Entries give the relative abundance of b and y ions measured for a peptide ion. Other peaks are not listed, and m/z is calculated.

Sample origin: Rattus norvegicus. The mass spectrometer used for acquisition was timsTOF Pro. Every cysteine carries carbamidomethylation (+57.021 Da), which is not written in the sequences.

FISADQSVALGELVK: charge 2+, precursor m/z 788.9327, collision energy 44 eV
261.160 ... 62 (b2)
348.192 ... 48 (b3)
359.265 ... 67 (y3)
419.229 ... 19 (b4)
488.308 ... 49 (y4)
534.256 ... 55 (b5)
545.329 ... 48 (y5)
658.413 ... 100 (y6)
662.314 ... 28 (b6)
729.451 ... 23 (y7)
749.346 ... 16 (b7)
828.519 ... 81 (y8)
848.415 ... 36 (b8)
915.551 ... 80 (y9)
919.452 ... 36 (b9)
1043.609 ... 79 (y10)
1158.636 ... 37 (y11)
1229.674 ... 36 (y12)
1316.706 ... 31 (y13)

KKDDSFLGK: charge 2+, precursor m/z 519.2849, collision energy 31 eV
204.134 ... 18 (y2)
257.197 ... 15 (b2)
317.218 ... 17 (y3)
372.224 ... 11 (b3)
464.287 ... 11 (y4)
487.251 ... 13 (b4)
551.319 ... 23 (y5)
574.283 ... 12 (b5)
666.346 ... 26 (y6)
721.352 ... 43 (b6)
781.373 ... 100 (y7)
834.436 ... 54 (b7)
891.457 ... 9 (b8)
909.468 ... 96 (y8)

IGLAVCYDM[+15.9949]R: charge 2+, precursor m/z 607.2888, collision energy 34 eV
322.154 ... 96 (y2)
437.181 ... 72 (y3)
454.302 ... 64 (b5)
600.245 ... 51 (y4)
760.275 ... 100 (y5)
777.396 ... 63 (b7)
859.344 ... 15 (y6)

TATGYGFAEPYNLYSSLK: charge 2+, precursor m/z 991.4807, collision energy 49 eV
274.140 ... 48 (b3)
331.161 ... 52 (b4)
434.261 ... 19 (y4)
494.225 ... 75 (b5)
551.246 ... 56 (b6)
597.324 ... 41 (y5)
698.314 ... 66 (b7)
710.408 ... 36 (y6)
769.352 ... 46 (b8)
824.451 ... 20 (y7)
898.394 ... 19 (b9)
987.515 ... 9 (y8)
1084.567 ... 55 (y9)
1213.610 ... 9 (y10)
1272.553 ... 35 (b12)
1284.647 ... 100 (y11)
1431.715 ... 27 (y12)
1488.737 ... 22 (y13)

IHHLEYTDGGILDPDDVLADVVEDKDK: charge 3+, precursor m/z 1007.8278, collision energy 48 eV
388.209 ... 36 (b3)
501.293 ... 36 (b4)
562.262 ... 37 (b10++)
618.804 ... 74 (b11++)
630.336 ... 53 (b5)
634.304 ... 43 (y5)
675.346 ... 93 (b12++)
732.859 ... 100 (b13++)
733.373 ... 36 (y6)
779.386 ... 72 (y14++)
781.386 ... 18 (b14++)
793.399 ... 7 (b6)
832.441 ... 52 (y7)
836.899 ... 92 (y15++)
896.413 ... 70 (b16++)
945.947 ... 71 (b17++)
978.494 ... 50 (y18++)
1002.489 ... 58 (b18++)
1007.005 ... 33 (y19++)
1009.474 ... 30 (b8)
1018.505 ... 30 (y9)
1095.521 ... 87 (b20++)
1123.517 ... 16 (b10)
1131.589 ... 7 (y10)
1230.658 ... 33 (y11)
1236.601 ... 65 (b11)
1349.685 ... 19 (b12)
1464.712 ... 34 (b13)
1557.764 ... 26 (y14)
1672.791 ... 7 (y15)

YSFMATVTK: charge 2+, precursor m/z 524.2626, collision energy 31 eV
248.160 ... 74 (y2)
251.103 ... 56 (b2)
347.229 ... 63 (y3)
448.277 ... 93 (y4)
519.314 ... 53 (y5)
650.354 ... 100 (y6)
797.423 ... 62 (y7)
884.455 ... 64 (y8)

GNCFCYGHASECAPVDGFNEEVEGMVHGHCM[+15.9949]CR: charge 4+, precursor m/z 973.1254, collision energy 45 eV
332.102 ... 100 (b3)
536.715 ... 47 (y8++)
630.746 ... 75 (y10++)
639.201 ... 42 (b5)
695.268 ... 56 (y11++)
722.247 ... 37 (b12++)
744.802 ... 50 (y12++)
757.766 ... 60 (b13++)
779.275 ... 47 (y5)
802.265 ... 30 (b6)
809.323 ... 32 (y13++)
836.296 ... 29 (y6)
873.844 ... 46 (y14++)
930.866 ... 100 (y15++)
941.851 ... 10 (b17++)
973.355 ... 36 (y7)
996.345 ... 46 (b8)
1032.911 ... 52 (y17++)
1090.424 ... 45 (y18++)
1139.958 ... 59 (y19++)
1188.485 ... 79 (y20++)
1201.449 ... 54 (b21++)
1224.003 ... 36 (y21++)
1443.487 ... 17 (b12)
1514.525 ... 52 (b13)

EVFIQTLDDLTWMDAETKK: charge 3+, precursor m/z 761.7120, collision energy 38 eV
229.118 ... 82 (b2)
376.187 ... 80 (b3)
376.255 ... 27 (y3)
555.268 ... 55 (y9++)
576.335 ... 54 (y5)
617.329 ... 55 (b5)
669.324 ... 54 (y11++)
691.362 ... 88 (y6)
718.377 ... 55 (b6)
726.837 ... 100 (y12++)
783.379 ... 61 (y13++)
822.403 ... 77 (y7)
833.903 ... 58 (y14++)
897.933 ... 94 (y15++)
946.488 ... 13 (b8)
954.475 ... 67 (y16++)
1008.482 ... 34 (y8)
1028.009 ... 67 (y17++)
1109.530 ... 27 (y9)

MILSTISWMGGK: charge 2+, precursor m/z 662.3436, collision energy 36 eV
245.132 ... 65 (b2)
261.156 ... 65 (y3)
358.216 ... 64 (b3)
392.196 ... 39 (y4)
445.248 ... 40 (b4)
578.276 ... 48 (y5)
665.308 ... 100 (y6)
778.392 ... 52 (y7)
879.439 ... 35 (y8)
932.491 ... 49 (b8)
966.471 ... 15 (y9)
1079.555 ... 52 (y10)
1120.553 ... 40 (b10)
1177.574 ... 55 (b11)

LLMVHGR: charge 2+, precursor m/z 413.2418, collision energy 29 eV
227.175 ... 55 (b2)
369.199 ... 78 (y3)
468.268 ... 29 (y4)
599.308 ... 60 (y5)
712.392 ... 100 (y6)

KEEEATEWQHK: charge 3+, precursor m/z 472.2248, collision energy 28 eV
284.172 ... 92 (y2)
387.187 ... 83 (b3)
412.230 ... 59 (y3)
516.230 ... 100 (b4)
587.267 ... 91 (b5)
598.310 ... 47 (y4)
634.781 ... 82 (b10++)
643.786 ... 75 (y10++)
688.315 ... 45 (b6)
727.352 ... 52 (y5)
817.357 ... 18 (b7)
828.400 ... 60 (y6)
899.437 ... 42 (y7)
1028.480 ... 29 (y8)

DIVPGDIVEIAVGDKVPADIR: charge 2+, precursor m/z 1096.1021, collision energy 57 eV
229.118 ... 68 (b2)
288.203 ... 91 (y2)
328.187 ... 49 (b3)
403.230 ... 58 (y3)
482.261 ... 80 (b5)
571.320 ... 100 (y5)
670.388 ... 58 (y6)
710.372 ... 21 (b7)
798.483 ... 59 (y7)
809.440 ... 20 (b8)
913.510 ... 60 (y8)
970.532 ... 57 (y9)
1051.567 ... 29 (b10)
1069.600 ... 60 (y10)
1122.604 ... 29 (b11)
1140.637 ... 49 (y11)
1253.721 ... 21 (y12)
1382.764 ... 33 (y13)
1620.884 ... 20 (b16)

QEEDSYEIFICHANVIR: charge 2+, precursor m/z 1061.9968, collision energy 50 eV
288.203 ... 71 (y2)
387.271 ... 62 (y3)
501.314 ... 52 (y4)
502.178 ... 72 (b4)
572.352 ... 35 (y5)
589.210 ... 45 (b5)
709.410 ... 52 (y6)
869.441 ... 66 (y7)
881.316 ... 100 (b7)
982.525 ... 9 (y8)
1129.594 ... 46 (y9)
1141.468 ... 21 (b9)
1242.678 ... 30 (y10)
1371.720 ... 9 (y11)
1534.783 ... 9 (y12)